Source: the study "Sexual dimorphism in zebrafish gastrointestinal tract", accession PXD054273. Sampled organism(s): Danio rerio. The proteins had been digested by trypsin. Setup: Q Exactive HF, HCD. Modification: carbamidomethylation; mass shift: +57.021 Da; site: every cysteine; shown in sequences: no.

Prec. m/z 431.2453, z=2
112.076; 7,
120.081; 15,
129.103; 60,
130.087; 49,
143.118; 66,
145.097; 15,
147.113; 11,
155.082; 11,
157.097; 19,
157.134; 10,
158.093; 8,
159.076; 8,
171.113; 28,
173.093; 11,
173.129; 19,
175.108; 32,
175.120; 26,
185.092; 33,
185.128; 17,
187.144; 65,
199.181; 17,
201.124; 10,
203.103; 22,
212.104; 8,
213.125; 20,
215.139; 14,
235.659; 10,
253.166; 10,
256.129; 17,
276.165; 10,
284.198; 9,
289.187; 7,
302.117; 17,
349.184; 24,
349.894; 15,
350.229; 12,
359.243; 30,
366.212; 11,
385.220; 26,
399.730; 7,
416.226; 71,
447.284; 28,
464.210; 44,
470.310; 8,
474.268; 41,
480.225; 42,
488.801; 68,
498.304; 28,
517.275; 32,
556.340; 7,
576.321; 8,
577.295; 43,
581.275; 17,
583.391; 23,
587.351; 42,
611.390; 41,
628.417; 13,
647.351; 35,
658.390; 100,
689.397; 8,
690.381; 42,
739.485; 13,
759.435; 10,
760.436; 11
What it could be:
- TLATWAAK [highly likely]
- TTALDLAR isolated at M+1 [less likely]
More than one peptide fits the precursor and some of the fragments.
Share of listed intensity explained: 17%
Bonds covered: 5 of 7
Observed mass: 860.476 Da
Interpreted peaks (top candidate):
* 129.103 = y1-H2O
* 130.087 = y1-NH3
* 147.113 = y1
* 187.144 = a2
* 201.124 = y2-NH3
* 215.139 = b2
* 289.187 = y3
* 576.321 = y5
* 647.351 = y6
* 760.436 = y7
Probably co-isolated: IRDLLKPGM[Oxidation]VTGM[Oxidation]TR [z=4] - y1 175.120, y2 276.165, b3 385.220, y4 480.225, b4 498.304, y5 581.275, b5 611.390, b6 739.485